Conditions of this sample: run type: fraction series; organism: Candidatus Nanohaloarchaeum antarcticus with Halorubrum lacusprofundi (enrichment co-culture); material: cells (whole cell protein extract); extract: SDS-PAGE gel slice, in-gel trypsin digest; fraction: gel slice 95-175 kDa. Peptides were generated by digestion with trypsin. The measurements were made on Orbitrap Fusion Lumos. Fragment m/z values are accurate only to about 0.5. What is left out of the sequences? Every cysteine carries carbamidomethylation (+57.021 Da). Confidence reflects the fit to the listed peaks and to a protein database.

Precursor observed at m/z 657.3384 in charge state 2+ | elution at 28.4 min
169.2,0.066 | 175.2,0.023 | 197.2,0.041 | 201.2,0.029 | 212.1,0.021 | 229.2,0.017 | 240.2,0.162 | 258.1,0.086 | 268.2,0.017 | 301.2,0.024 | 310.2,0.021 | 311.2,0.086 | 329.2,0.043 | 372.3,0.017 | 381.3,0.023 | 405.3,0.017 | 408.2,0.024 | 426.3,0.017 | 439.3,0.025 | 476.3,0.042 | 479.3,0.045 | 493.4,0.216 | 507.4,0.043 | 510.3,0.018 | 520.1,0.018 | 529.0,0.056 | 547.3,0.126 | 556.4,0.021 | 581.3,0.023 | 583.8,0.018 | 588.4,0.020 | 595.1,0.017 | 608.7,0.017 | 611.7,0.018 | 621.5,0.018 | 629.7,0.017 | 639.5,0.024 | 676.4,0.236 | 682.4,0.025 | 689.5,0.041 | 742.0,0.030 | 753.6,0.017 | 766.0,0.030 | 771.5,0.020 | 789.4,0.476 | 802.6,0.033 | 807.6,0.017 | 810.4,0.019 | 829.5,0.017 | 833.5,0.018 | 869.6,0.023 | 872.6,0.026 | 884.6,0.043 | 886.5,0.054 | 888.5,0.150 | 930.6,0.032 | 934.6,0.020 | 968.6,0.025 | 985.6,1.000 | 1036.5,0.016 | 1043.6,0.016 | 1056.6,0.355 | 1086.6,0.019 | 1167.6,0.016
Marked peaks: [(175.2, "y_1"), (476.3, "y_4"), (547.3, "y_5"), (676.4, "y_6"), (789.4, "y_7"), (888.5, "y_8"), (985.6, "y_9"), (493.4, "y_9++"), (1056.6, "y_10"), (529.0, "y_10++"), (258.1, "b_2"), (329.2, "b_3"), (968.6, "y_9-NH3"), (240.2, "b_2-H2O"), (311.2, "b_3-H2O"), (408.2, "b_4-H2O"), (507.4, "b_5-H2O"), (301.2, "a_3")]
Peptide matches:
#1 EQAPVLEAATER: 99%
Mods: none
Elemental formula: C55H92N16O21
Calculated monoisotopic mass: 1312.6623 Da
Mass error: -0.0 ppm
Share of listed intensity explained: 74%
Bond coverage: 8 of 11
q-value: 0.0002
Measured neutral mass: 1312.662 Da